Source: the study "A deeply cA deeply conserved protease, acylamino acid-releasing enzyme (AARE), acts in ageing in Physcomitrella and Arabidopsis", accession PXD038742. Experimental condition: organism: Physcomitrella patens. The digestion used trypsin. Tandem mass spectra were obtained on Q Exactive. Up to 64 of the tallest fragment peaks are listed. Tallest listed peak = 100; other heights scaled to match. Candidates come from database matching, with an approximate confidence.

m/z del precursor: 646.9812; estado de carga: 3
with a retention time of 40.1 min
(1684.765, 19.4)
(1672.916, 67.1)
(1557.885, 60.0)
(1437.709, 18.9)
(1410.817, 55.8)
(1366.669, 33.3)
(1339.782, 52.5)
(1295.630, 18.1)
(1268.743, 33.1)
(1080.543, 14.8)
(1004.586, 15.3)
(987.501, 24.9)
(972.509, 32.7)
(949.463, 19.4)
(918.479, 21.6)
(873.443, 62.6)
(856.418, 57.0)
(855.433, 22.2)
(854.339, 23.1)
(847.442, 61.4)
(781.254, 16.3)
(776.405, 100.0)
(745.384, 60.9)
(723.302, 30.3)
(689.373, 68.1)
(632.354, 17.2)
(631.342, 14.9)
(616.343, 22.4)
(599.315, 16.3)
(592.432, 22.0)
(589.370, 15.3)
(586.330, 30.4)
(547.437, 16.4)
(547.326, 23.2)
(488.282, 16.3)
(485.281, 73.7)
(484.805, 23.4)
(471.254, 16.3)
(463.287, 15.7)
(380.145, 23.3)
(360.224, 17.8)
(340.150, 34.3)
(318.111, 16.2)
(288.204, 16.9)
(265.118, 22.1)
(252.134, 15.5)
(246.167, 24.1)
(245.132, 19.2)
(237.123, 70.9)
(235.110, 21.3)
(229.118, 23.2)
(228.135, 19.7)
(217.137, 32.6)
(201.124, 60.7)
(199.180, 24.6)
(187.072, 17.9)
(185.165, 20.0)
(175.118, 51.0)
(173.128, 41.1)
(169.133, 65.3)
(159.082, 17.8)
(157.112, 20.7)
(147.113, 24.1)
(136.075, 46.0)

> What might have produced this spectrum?
LMEYGEMLVQEQQNVK (very strong, 99%)

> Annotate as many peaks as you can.
immonium Y 136.075; y1 147.113; a2 217.137; b2 245.132; GEM internal 318.111; y3 360.224; y4-NH3 471.254; y4 488.282; y5-NH3 599.315; y5 616.343; b6 723.302; y6 745.384; b7 854.339; y7-H2O 855.433; y7-NH3 856.418; y7 873.443; y8 972.509

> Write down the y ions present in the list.
y1, y3, y4, y5, y6, y7 and y8.

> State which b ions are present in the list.
b2, b6 and b7.